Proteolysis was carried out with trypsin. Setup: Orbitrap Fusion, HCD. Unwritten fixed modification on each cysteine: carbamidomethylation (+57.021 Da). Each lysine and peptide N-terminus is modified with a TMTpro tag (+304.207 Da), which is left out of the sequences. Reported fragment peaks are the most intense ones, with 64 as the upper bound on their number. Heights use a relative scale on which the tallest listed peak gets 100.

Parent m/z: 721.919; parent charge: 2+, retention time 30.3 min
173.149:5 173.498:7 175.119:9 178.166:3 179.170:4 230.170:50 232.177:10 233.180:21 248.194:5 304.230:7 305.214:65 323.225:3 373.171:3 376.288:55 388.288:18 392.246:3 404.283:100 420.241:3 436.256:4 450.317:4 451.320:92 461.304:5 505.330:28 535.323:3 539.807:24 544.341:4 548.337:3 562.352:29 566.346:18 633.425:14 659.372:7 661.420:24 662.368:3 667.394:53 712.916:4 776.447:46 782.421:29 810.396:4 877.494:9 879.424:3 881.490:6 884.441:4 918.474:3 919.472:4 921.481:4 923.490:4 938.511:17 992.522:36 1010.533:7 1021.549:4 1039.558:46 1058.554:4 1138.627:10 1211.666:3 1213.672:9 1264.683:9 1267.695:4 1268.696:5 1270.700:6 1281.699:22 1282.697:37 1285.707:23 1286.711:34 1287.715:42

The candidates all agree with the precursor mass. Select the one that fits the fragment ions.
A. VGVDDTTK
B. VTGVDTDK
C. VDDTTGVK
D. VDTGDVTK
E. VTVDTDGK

B; VTGVDTDK. Tally of matched b and y ions: 5 for A, 14 for B, 4 for C, 4 for D and 6 for E.

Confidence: 0.99
Peaks accounted for:
| m/z | ion |
|---|---|
| 305.214 | intact tag |
| 373.171 | int(TGVD) |
| 376.288 | a1 |
| 404.283 | b1 |
| 451.320 | y1 |
| 505.330 | b2 |
| 544.341 | b3-H2O |
| 548.337 | y2-H2O |
| 562.352 | b3 |
| 566.346 | y2 |
| 633.425 | a4 |
| 661.420 | b4 |
| 667.394 | y3 |
| 712.916 | p-H2O 2+ |
| 776.447 | b5 |
| 782.421 | y4 |
| 877.494 | b6 |
| 881.490 | y5 |
| 921.481 | y6-NH3 |
| 938.511 | y6 |
| 992.522 | b7 |
| 1021.549 | y7-H2O |
| 1039.558 | y7 |